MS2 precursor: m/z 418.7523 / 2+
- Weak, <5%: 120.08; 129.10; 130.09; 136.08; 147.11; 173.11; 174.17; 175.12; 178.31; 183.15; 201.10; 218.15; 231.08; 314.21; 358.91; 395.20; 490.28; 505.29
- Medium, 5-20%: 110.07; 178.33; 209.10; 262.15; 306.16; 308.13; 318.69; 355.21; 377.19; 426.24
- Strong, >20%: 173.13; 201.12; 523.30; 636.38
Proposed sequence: SLLPAHAK 0.99
Formula: C38H65N11O10 | Calculated monoisotopic mass: 835.4916 Da | Precursor mass error: -1.8 ppm
Ions assigned: H immonium = 110.07 | y1-18 = 129.10 | y1-17 = 130.09 | y1 = 147.11 | a2 = 173.13 | b2 = 201.12 | internal AH = 209.10 | y2 = 218.15 | y5^2+ = 262.15 | internal PAH = 306.16 | b3 = 314.21 | y6^2+ = 318.69 | y3 = 355.21 | internal PAHA = 377.19 | y4 = 426.24 | y5 = 523.30 | y6 = 636.38

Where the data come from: The study's record names Yarrowia lipolytica and Rhodotorula toruloides. Experimental condition: strain: IFO0880; material: cells; method: label-free data-dependent acquisition, Orbitrap Fusion Lumos. Peptides were produced with trypsin as the protease. The method of fragmentation was HCD.